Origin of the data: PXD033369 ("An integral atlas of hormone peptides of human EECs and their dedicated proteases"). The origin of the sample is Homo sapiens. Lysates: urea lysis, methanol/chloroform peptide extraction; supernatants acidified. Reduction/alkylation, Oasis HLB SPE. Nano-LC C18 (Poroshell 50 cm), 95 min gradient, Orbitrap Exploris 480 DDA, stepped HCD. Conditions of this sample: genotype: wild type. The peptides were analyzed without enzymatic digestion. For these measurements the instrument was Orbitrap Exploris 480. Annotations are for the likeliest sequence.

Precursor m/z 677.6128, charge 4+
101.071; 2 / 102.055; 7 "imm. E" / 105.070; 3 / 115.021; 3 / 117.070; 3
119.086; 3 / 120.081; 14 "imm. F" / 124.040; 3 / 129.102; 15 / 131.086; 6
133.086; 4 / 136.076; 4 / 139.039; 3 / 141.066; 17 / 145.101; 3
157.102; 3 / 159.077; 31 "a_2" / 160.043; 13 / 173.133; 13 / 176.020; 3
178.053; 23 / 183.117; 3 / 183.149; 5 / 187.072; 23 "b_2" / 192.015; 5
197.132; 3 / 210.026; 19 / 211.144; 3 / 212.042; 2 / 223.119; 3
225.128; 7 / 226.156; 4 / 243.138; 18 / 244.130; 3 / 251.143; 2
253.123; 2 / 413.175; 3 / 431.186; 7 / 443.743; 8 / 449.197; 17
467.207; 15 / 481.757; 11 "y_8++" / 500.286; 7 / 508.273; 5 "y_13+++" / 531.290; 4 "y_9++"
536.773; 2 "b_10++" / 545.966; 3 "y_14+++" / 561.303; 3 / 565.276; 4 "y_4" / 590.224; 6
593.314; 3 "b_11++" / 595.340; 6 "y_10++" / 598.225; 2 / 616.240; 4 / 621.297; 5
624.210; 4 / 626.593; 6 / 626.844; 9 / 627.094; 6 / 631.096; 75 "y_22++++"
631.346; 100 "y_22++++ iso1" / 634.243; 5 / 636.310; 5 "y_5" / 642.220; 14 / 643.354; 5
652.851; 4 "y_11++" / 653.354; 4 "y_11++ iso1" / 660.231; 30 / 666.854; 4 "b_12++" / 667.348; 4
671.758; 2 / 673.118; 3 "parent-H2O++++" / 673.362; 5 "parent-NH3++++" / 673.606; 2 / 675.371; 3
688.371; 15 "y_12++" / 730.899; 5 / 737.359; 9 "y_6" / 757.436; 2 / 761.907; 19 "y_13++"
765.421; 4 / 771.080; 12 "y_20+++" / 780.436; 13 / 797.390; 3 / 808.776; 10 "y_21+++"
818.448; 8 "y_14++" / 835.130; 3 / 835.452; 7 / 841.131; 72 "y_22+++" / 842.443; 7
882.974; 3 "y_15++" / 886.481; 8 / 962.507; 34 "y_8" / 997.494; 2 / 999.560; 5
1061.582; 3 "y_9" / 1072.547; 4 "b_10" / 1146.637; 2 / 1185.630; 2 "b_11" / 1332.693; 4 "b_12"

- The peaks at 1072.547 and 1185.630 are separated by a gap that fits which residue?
  Between the peaks lies a gap of 113.083, matching leucine or isoleucine (L/I), for which the residue mass is 113.084.

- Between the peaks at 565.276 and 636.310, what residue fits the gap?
  Measured gap 71.034 versus residue mass 71.037: a match to alanine (A).

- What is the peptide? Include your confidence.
  GEPLGRVSFELFADKVPKTAENFR
How sure: 0.99
Not ruled out: nothing close